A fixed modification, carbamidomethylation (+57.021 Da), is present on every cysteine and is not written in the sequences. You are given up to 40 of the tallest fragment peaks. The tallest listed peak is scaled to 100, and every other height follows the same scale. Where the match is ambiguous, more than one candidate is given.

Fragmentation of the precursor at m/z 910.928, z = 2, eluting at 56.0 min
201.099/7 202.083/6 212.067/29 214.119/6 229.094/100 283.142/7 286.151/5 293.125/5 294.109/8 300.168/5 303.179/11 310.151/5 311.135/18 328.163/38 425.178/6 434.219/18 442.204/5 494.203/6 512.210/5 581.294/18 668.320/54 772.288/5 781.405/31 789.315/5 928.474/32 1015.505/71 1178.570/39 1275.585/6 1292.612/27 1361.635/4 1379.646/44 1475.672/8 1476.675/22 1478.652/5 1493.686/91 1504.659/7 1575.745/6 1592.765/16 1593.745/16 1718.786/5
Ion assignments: [(201.10, "a2"), (202.08, "int. NS"), (212.07, "b2-17"), (214.12, "int. NV"), (229.09, "b2"), (286.15, "y2-17"), (300.17, "a3"), (303.18, "y2"), (310.15, "b3-18"), (311.14, "b3-17"), (328.16, "b3"), (425.18, "b4-17"), (434.22, "y3"), (442.20, "b4"), (512.21, "b5-17"), (581.29, "y4"), (668.32, "y5"), (781.41, "y6"), (789.32, "b7-17"), (928.47, "y7"), (1015.51, "y8"), (1178.57, "y9"), (1275.59, "y10-17"), (1292.61, "y10"), (1361.64, "y11-18"), (1379.65, "y11"), (1475.67, "y12-18"), (1493.69, "y12"), (1592.77, "y13")]
Best candidate: NNVNSNYSFLSFMQR
Match probability: 99%
Modifications: none
Elemental formula: C79H117N23O25S
Share of listed intensity explained: 89%
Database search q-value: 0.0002
Precursor neutral mass: 1819.841 Da

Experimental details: This sample is of Galleria mellonella origin. Sample details: material: saliva; time: larva; medium: beeswax. Enzymatic digestion was performed using trypsin. Acquired on Q Exactive HF.